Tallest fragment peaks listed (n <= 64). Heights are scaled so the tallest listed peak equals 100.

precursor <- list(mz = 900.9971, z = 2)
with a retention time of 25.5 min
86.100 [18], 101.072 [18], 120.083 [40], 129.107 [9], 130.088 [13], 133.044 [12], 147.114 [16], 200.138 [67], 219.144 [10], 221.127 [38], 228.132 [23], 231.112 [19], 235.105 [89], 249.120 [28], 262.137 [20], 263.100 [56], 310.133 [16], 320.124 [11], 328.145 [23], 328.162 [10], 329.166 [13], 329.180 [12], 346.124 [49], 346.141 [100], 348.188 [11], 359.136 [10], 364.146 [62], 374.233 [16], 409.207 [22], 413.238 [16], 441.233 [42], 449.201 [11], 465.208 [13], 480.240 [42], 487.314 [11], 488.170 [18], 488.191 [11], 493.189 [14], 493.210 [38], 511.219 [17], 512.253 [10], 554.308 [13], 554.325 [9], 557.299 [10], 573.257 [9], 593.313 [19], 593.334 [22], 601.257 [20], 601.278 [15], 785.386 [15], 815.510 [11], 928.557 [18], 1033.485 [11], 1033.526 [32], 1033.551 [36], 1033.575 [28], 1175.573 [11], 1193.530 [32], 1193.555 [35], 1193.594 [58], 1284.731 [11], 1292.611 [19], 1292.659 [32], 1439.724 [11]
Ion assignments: 147.11 is y1 +K | 374.23 is y3 +NL | 487.31 is y4 +L | 815.51 is y7 +NTL | 928.56 is y8 +L | 1284.73 is y11 +DQI | 228.13 is b2 +(cam)-AV | 329.18 is b3 +T | 130.09 is y1-NH3 | 101.07 is a1 | 200.14 is a2
Sequence: (cam)-AVTTSDQILNTLLNLK, probability 0.40

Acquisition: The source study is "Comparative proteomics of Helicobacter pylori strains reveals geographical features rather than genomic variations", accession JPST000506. Sample details: organism: Helicobacter pylori. Digestion enzyme: trypsin.